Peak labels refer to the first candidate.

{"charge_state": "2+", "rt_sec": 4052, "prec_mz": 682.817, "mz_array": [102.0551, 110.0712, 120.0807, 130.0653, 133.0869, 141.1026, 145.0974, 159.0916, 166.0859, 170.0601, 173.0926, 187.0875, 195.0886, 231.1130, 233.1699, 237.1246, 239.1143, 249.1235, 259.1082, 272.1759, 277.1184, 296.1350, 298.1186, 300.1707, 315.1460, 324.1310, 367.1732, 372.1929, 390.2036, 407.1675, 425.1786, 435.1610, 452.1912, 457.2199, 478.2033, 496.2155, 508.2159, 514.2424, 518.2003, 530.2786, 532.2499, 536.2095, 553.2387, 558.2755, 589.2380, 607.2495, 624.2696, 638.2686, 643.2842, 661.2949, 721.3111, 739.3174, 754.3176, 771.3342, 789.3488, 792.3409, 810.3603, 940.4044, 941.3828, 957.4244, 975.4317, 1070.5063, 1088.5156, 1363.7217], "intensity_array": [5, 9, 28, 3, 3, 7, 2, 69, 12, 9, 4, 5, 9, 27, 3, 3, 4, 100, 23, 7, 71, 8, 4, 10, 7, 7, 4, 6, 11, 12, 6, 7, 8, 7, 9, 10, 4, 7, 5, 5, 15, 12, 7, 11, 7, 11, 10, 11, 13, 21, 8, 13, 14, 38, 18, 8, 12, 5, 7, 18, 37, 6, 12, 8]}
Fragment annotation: 166.0859 (y1); 237.1246 (y2); 532.2499 (y5); 661.2949 (y6); 789.3488 (y7); 975.4317 (y8); 1088.5156 (y9); 277.1184 (b2); 390.2036 (b3); 514.2424 (b8²⁺); 457.2199 (y4-H2O); 643.2842 (y6-H2O); 771.3342 (y7-H2O); 957.4244 (y8-H2O); 1070.5063 (y9-H2O); 259.1082 (b2-H2O); 372.1929 (b3-H2O); 558.2755 (b4-H2O); 102.0551 (a1); 249.1235 (a2); 145.0974 (int TA-CO); 173.0926 (int TA); 195.0886 (int GH); 239.1143 (int HT); 272.1759 (int LW-CO); 296.1350 (int GHT); 300.1707 (int LW); 315.1460 (int WQ); 324.1310 (int EGH); 367.1732 (int GHTA); 425.1786 (int EGHT); 452.1912 (int QEGH); 110.0712 (immonium H); 120.0807 (immonium F); 159.0916 (immonium W)
Best candidate: EFLWQEGHTAF
Conf.: 99%
Other contenders: none close
Monoisotopic mass: 1363.6197 Da
Backbone bonds with an ion: 8 of 10
Measured neutral mass: 1363.619 Da
Specificity: one end was not made by the enzyme
Residues the ladder does not order: E1-F2, G7-H8

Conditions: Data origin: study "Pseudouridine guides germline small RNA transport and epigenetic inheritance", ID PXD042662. Species sampled: Arabidopsis thaliana. Sample conditions: extract: anti-GFP immunoprecipitation. The peptides result from digestion with trypsin. Measured on Orbitrap Exploris 480.